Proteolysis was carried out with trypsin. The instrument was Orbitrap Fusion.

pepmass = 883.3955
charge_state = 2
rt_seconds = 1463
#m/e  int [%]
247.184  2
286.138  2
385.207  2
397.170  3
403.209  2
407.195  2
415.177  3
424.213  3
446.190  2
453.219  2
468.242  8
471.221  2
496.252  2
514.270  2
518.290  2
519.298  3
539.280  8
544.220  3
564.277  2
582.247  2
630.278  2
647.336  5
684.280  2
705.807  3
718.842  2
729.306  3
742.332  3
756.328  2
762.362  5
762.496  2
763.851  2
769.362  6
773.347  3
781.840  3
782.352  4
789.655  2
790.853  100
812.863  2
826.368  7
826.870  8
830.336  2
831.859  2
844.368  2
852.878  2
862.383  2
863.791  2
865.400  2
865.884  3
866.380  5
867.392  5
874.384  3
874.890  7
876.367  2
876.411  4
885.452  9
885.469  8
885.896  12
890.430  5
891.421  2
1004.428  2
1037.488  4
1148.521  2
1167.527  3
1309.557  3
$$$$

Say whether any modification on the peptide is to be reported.
None.

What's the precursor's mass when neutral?
Multiplying (m/z − 1.00728) by 2 gives a neutral mass of 1764.776 Da.

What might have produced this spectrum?
NAPSTEEFQDETIER, probability 99%

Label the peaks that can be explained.
- 518.290: y4
- 647.336: y5 +E
- 762.362: y6 +D
- 890.430: y7 +Q
- 1037.488: y8 +F
- 742.332: y12 2+
- 790.853: y13 2+ +P
- 826.368: y14 2+ +A
- 471.221: b5
- 729.306: b7 +EE
- 876.367: b8 +F
- 1004.428: b9 +Q
- 1148.521: y9-H2O
- 781.840: y13-H2O 2+
- 782.352: y13-NH3 2+
- 582.247: b6-H2O
- 874.384: precursor-H2O 2+
- 874.890: precursor-NH3 2+
- 286.138: int PST
- 544.220: int PSTEE
- 826.870: y14 2+ isotope

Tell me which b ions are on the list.
b5, b7, b8 and b9.

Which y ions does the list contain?
y4, y5, y6, y7, y8, y12, y13 and y14.

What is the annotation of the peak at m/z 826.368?
The signal at m/z 826.368 is annotated y14 2+: the last 14 residues (APSTEEFQDETIER), charge 2+.

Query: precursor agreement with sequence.
With a calculated m/z of 883.3974, the error comes to -2.1 ppm.